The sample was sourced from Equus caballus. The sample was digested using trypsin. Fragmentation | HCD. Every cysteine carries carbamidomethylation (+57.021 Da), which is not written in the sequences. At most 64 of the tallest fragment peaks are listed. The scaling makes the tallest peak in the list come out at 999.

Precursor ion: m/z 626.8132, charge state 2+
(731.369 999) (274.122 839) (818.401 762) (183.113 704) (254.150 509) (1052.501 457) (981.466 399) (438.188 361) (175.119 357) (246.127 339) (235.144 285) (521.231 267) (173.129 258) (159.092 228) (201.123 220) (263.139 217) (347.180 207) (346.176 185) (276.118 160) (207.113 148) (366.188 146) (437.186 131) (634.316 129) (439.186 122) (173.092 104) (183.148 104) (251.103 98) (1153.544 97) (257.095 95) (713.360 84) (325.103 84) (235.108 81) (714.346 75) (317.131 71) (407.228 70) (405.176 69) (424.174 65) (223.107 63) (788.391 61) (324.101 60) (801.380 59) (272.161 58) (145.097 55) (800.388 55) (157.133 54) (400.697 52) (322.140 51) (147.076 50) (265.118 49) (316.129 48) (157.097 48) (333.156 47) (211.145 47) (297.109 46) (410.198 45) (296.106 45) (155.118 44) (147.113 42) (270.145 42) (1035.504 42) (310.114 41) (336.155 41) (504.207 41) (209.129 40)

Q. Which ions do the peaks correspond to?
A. 175.119 [y1] | 521.231 [y5] | 634.316 [y6] | 731.369 [y7] | 366.188 [y7²⁺] | 818.401 [y8] | 981.466 [y9] | 1052.501 [y10] | 1153.544 [y11] | 201.123 [b2] | 272.161 [b3] | 504.207 [y5-NH3] | 713.360 [y7-H2O] | 714.346 [y7-NH3] | 800.388 [y8-H2O] | 801.380 [y8-NH3] | 400.697 [y8-H2O²⁺] | 183.113 [b2-H2O] | 254.150 [b3-H2O] | 173.129 [a2] | 145.097 [internal TA-CO] | 173.092 [internal TA] | 183.148 [internal PL-CO] | 207.113 [internal AY-CO] | 211.145 [internal PL] | 223.107 [internal YS-CO] | 235.108 [internal AY] | 251.103 [internal YS] | 322.140 [internal AYS] | 336.155 [internal TAY]

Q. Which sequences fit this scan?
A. VTAYSPLGSSDR, 99%

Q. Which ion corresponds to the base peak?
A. m/z: 731.369 | Ion: y7 | Description: the last 7 residues (PLGSSDR), charge 1+

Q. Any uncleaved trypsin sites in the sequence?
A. None present.